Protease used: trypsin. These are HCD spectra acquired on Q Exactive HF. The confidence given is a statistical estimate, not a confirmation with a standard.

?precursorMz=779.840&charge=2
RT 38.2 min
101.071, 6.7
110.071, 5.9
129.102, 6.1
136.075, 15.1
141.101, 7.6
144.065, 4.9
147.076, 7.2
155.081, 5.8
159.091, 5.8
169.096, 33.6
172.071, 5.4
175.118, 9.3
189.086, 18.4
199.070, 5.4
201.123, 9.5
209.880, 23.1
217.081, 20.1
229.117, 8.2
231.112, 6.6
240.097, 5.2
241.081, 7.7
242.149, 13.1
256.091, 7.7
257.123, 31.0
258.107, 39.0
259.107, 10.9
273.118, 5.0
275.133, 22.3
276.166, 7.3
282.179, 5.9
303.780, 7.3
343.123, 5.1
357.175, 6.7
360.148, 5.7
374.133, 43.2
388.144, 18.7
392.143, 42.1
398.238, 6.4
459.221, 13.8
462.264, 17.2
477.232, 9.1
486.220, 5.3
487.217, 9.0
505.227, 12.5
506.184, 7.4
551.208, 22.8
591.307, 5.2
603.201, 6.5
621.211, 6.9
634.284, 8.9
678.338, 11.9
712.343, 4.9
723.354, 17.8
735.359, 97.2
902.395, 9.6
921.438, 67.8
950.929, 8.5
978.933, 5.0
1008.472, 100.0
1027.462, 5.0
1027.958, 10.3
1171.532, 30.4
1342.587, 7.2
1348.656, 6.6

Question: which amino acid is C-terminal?
The residue is arginine (R).

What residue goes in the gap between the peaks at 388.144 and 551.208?
Between the peaks lies a gap of 163.064, matching tyrosine (Y), for which the residue mass is 163.063.

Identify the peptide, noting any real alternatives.
1. DTGNYSWGSESVTR	high

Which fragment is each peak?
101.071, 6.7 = ?
110.071, 5.9 = ?
129.102, 6.1 = ?
136.075, 15.1 = Y immonium
141.101, 7.6 = ?
144.065, 4.9 = ?
147.076, 7.2 = ?
155.081, 5.8 = ?
159.091, 5.8 = W immonium
169.096, 33.6 = ?
172.071, 5.4 = internal GN
175.118, 9.3 = y1
189.086, 18.4 = a2
199.070, 5.4 = b2-H2O
201.123, 9.5 = internal VT
209.880, 23.1 = ?
217.081, 20.1 = b2
229.117, 8.2 = ?
231.112, 6.6 = ?
240.097, 5.2 = ?
241.081, 7.7 = ?
242.149, 13.1 = ?
256.091, 7.7 = b3-H2O
257.123, 31.0 = ?
258.107, 39.0 = ?
259.107, 10.9 = ?
273.118, 5.0 = internal TGN
275.133, 22.3 = ?
276.166, 7.3 = y2
282.179, 5.9 = ?
303.780, 7.3 = ?
343.123, 5.1 = ?
357.175, 6.7 = ?
360.148, 5.7 = a4
374.133, 43.2 = ?
388.144, 18.7 = b4
392.143, 42.1 = ?
398.238, 6.4 = ?
459.221, 13.8 = ?
462.264, 17.2 = y4
477.232, 9.1 = ?
486.220, 5.3 = ?
487.217, 9.0 = ?
505.227, 12.5 = ?
506.184, 7.4 = ?
551.208, 22.8 = b5
591.307, 5.2 = y5
603.201, 6.5 = ?
621.211, 6.9 = b6-NH3
634.284, 8.9 = y11-H2O++
678.338, 11.9 = y6
712.343, 4.9 = ?
723.354, 17.8 = ?
735.359, 97.2 = y7
902.395, 9.6 = ?
921.438, 67.8 = y8
950.929, 8.5 = ?
978.933, 5.0 = ?
1008.472, 100.0 = y9
1027.462, 5.0 = ?
1027.958, 10.3 = ?
1171.532, 30.4 = y10
1342.587, 7.2 = y12
1348.656, 6.6 = ?

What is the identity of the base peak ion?
m/z 1008.472 represents y9, namely the last 9 residues (SWGSESVTR), charge 1+.

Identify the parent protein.
40S ribosomal protein S8 (LOC116305119, A0A6P8IUU3, Actinia tenebrosa), residues 61 to 74.

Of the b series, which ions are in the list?
b2, b4 and b5.